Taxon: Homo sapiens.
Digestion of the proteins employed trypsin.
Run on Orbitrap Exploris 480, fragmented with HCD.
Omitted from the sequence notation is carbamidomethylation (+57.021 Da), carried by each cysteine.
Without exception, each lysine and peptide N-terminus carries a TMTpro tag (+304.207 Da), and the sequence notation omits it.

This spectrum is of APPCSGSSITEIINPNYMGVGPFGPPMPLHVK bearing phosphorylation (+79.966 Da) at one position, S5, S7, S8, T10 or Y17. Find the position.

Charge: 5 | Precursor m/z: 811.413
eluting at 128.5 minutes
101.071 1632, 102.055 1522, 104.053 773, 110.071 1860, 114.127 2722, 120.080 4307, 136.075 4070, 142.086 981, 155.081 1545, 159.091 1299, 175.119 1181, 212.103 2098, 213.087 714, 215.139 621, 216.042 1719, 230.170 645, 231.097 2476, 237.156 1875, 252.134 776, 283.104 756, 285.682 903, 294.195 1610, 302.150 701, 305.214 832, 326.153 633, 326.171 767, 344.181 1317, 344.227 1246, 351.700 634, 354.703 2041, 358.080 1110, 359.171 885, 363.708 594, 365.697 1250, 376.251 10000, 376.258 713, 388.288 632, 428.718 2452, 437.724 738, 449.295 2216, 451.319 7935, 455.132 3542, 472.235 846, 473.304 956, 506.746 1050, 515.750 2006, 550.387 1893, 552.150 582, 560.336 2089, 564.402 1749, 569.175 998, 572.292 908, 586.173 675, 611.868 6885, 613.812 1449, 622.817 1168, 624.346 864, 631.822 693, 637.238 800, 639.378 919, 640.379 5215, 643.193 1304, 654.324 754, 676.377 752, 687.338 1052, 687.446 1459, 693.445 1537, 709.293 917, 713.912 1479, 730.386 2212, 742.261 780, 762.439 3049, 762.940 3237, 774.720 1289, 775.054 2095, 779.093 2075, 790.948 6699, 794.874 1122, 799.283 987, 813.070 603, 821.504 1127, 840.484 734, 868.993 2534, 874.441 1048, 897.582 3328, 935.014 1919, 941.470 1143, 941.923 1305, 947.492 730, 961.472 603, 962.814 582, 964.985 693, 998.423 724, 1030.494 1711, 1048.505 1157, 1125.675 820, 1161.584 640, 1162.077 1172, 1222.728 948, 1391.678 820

The modified residue is Y17: APPCSGSSITEIINPNY(ph)MGVGPFGPPMPLHVK. y18(3+) at 774.720 and b11 at 1391.678: consistent with Y17, not with T10. The signal assigned to y18(3+) at 774.720, b8 at 1048.505 and b11 at 1391.678 is compatible with Y17 and not with S8. The ion evidence from y18(3+) at 774.720, b8 at 1048.505 and b11 at 1391.678 matches a modified Y17 and not a modification on S7.

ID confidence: fairly confident
Close rivals: APPCSGSS(ph)ITEIINPNYMGVGPFGPPMPLHVK (doubtful); APPCSGSSIT(ph)EIINPNYMGVGPFGPPMPLHVK (doubtful)
What each peak is (first sequence): Imm-E 102.06, Imm-M 104.05, Imm-H 110.07, Imm-F 120.08, Imm-Y 136.08, int GP 155.08, int NP 212.10, int TE-H2O 213.09, int IT 215.14, Imm-Y(ph) 216.04, int TE 231.10, int GPP 252.13, int GPF 302.15, tag ion 305.21, int PPM 326.15, int ITE-H2O 326.17, int ITE 344.18, y3(2+) 344.23, int NY(ph) 358.08, int GPFG 359.17, b1 376.25, y5(2+) 449.30, y1 451.32, int PNY(ph) 455.13, b2 473.30, y2 550.39, int NPNY(ph) 569.18, int PNY(ph)M 586.17, y8(2+) 611.87, y9(2+) 640.38, int PNY(ph)MG 643.19, y3 687.45, y10(2+) 713.91, b4 730.39, int PNY(ph)MGV 742.26, y11(2+) 762.44, y11(2+) iso1 762.94, y18(3+) 774.72, y18(3+) iso1 775.05, y12(2+) 790.95, y13(2+) 840.48, y14(2+) 868.99, b6 874.44, y5 897.58, b7 961.47, b8-H2O 1030.49, b8 1048.51, y7 1125.68, b9 1161.58, y8 1222.73, b11 1391.68